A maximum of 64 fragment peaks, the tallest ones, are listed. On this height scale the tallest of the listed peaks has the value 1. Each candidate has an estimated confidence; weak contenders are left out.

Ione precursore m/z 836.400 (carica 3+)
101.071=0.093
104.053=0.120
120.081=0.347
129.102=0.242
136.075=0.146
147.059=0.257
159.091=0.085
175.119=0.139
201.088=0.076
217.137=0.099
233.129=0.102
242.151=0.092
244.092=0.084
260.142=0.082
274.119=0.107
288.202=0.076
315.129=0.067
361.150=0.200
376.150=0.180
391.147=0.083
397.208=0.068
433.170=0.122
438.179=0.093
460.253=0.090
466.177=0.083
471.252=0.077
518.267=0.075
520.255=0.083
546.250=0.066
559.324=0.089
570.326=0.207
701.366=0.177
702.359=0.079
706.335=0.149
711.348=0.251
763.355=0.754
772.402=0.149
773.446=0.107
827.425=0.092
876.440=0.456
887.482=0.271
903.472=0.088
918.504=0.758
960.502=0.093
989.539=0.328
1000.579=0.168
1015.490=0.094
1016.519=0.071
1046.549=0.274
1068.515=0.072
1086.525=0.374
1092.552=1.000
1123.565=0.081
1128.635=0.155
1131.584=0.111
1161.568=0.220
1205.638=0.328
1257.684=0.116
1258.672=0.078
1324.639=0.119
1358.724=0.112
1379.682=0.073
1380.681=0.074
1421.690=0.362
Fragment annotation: 175.119 = y1; 288.202 = y2; 520.255 = y4; 706.335 = y5; 763.355 = y6; 876.440 = y7; 1046.549 = y9; 1161.568 = y10; 1324.639 = y11; 1421.690 = y12; 711.348 = y12^2; 1068.515 = y19^2; 471.252 = b4; 570.326 = b5; 701.366 = b6; 772.402 = b7; 1015.490 = b9; 1086.525 = b10; 120.081 = b2-H2O^2; 244.092 = int(QD); 315.129 = int(ADQ); 376.150 = int(PYD); 433.170 = int(PYDG); 101.071 = Q immonium; 104.053 = M immonium; 136.075 = Y immonium; 159.091 = W immonium
Possible sequences:
  KQDVVMADQAPYDGLLGWECIR	fairly high, 90%
PTMs: none; Matched intensity: 46%; Species: Akkermansia muciniphila; Precursor neutral mass: 2506.178 Da
Probable co-eluting peptide: EALTEQLNTIVDAVR, 2+, precursor 836.45. Ions: 201.088 = b2; 460.253 = y4; 559.324 = y5; 1000.579 = y9; 1128.635 = y10; 1257.684 = y11; 1358.724 = y12

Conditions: Taxon: Akkermansia muciniphila ATCC BAA-835. The protease here was trypsin. Acquired on Orbitrap Exploris 480 with HCD.